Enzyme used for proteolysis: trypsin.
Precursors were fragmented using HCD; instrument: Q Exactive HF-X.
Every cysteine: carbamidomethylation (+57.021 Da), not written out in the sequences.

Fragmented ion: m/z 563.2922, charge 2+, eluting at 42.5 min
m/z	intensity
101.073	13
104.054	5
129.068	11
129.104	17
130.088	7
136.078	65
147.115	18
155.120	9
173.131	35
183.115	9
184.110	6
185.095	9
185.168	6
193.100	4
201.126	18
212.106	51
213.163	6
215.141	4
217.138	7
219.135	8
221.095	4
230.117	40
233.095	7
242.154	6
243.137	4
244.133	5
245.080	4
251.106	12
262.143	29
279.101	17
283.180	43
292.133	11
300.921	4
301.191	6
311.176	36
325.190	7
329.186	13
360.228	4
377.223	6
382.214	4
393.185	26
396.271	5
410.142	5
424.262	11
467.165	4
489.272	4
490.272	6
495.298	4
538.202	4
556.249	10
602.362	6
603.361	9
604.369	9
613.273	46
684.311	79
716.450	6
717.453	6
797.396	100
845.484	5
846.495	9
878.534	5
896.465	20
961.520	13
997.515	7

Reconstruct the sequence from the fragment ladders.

A neutral mass of 1124.570 Da follows from the precursor at m/z 563.2922 with charge 2+.

y ions, from the C-terminus, starting at water plus a proton (19.018):
y1 147.115: +128.097 = K
y2 262.143: +115.028 = D
y3 393.185: +131.042 = M
y4 556.249: +163.064 = Y
y5 613.273: +57.024 = G
y6 684.311: +71.038 = A
y7 797.396: +113.085 = L/I
y8 896.465: +99.069 = V
y9 997.515: +101.050 = T
How far from the last y ion to MH+? 128.06 = a gap that fits Q, or A + G (order open)

b series, N-terminal residue first, counted from a proton (1.007):
b 129.068: +128.061 = a gap that fits Q, or A + G (order open)
b 230.117: +101.049 = T
b 329.186: +99.069 = V

Combined: <128.061>TVLAGYMDK. These steps give only the mass of each gap. L = Leu or Ile.

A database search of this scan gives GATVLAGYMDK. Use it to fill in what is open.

GA weighs 128.059, for the gap of 128.061.
The peptide's calculated mass is 1124.554 Da.

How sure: confident
What each peak is:
101.07	a2+
104.05	M immonium
129.07	b2+
129.10	y1-H2O+
130.09	y1-NH3+
136.08	Y immonium
147.12	y1+
173.13	internal TV-CO
183.12	internal TV-H2O
185.17	internal VL-CO
193.10	internal GY-CO
201.13	internal TV
212.11	b3-H2O+
213.16	internal VL
221.10	internal GY
230.12	b3+
242.15	internal LAG
244.13	y2-H2O+
262.14	y2+
292.13	internal AGY
301.19	a4+
311.18	b4-H2O+
329.19	b4+
393.19	y3+
410.14	internal YMD
424.26	b5-H2O+
467.17	internal GYMD
495.30	b6-H2O+
556.25	y4+
613.27	y5+
684.31	y6+
797.40	y7+
896.47	y8+
997.52	y9+